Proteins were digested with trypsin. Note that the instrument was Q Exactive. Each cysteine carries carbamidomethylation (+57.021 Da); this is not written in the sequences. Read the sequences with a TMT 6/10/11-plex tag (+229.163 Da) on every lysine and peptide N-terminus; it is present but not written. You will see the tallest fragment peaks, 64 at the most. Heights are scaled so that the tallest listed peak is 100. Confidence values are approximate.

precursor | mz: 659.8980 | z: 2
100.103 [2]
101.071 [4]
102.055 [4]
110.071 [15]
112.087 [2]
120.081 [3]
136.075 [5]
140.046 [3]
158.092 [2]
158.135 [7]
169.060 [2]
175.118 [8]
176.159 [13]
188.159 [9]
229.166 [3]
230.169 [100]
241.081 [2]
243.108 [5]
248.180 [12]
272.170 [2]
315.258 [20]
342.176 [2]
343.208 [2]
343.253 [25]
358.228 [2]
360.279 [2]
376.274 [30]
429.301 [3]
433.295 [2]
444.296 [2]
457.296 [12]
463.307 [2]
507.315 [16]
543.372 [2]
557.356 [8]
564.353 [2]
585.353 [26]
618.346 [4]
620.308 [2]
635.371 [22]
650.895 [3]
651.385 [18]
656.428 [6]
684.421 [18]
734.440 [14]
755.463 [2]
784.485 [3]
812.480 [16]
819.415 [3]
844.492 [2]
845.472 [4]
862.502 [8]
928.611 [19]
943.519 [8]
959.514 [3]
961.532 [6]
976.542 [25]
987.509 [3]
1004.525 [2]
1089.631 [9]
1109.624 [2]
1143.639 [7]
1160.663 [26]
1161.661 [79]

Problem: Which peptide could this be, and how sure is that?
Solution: INQVQMK [0.99]

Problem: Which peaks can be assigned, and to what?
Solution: immonium Q (101.071), cleaved tag (230.169), internal-NQ (243.108), a1 (315.258), internal-NQV (342.176), b1 (343.253), y1 (376.274), a2 (429.301), b2 (457.296), y2 (507.315), a3 (557.356), b3 (585.353), y3-NH3 (618.346), y3 (635.371), precursor-H2O^2+ (650.895), precursor-NH3^2+ (651.385), a4 (656.428), b4 (684.421), y4 (734.440), a5 (784.485), b5 (812.480), y5-NH3 (845.472), y5 (862.502), b6 (943.519), y6-NH3 (959.514), y6 (976.542)

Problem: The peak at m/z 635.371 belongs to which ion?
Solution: That's y3 at m/z 635.371, in other words the last 3 residues (QMK), charge 1+.

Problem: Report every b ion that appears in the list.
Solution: b1, b2, b3, b4, b5 and b6.

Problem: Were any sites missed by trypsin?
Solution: It has none.